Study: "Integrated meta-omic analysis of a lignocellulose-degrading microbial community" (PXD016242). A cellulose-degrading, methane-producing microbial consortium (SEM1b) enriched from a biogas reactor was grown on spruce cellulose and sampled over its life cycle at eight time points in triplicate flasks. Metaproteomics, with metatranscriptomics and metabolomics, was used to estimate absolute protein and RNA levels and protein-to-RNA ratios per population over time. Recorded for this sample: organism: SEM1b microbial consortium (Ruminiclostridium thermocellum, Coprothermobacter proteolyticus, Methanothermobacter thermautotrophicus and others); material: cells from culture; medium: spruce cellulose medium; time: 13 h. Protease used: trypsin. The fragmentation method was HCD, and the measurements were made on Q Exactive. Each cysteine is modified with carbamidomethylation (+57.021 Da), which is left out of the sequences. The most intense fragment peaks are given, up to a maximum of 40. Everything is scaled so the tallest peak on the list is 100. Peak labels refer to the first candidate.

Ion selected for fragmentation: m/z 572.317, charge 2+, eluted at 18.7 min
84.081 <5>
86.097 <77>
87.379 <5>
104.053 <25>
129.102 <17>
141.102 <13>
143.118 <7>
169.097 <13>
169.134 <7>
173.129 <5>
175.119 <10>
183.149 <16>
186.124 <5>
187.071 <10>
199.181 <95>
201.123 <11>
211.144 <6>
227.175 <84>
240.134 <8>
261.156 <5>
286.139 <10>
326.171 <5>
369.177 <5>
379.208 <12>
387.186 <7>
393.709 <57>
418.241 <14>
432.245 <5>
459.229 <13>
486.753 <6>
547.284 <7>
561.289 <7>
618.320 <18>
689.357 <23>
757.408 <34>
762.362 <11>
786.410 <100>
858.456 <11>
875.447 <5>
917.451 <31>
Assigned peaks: 175.119 (y1), 418.241 (y4), 547.284 (y5), 618.320 (y6), 689.357 (y7), 786.410 (y8), 393.709 (y8²⁺), 917.451 (y9), 459.229 (y9²⁺), 227.175 (b2), 199.181 (a2), 141.102 (int. PA-CO), 169.097 (int. PA), 240.134 (int. PAA), 369.177 (int. PAAE), 86.097 (Imm-L/I), 104.053 (Imm-M)
Possible sequences:
- IIMPAAESGVR	fairly high, 90%
Mods: none
Calculated monoisotopic mass: 1142.6118 Da
Bond coverage: 7 of 10
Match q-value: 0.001
Protein: Trk system potassium uptake protein TrkA (trkA, B5Y9D8)
Neutral mass: 1142.619 Da
Order not fixed by the main ion series: S8-V10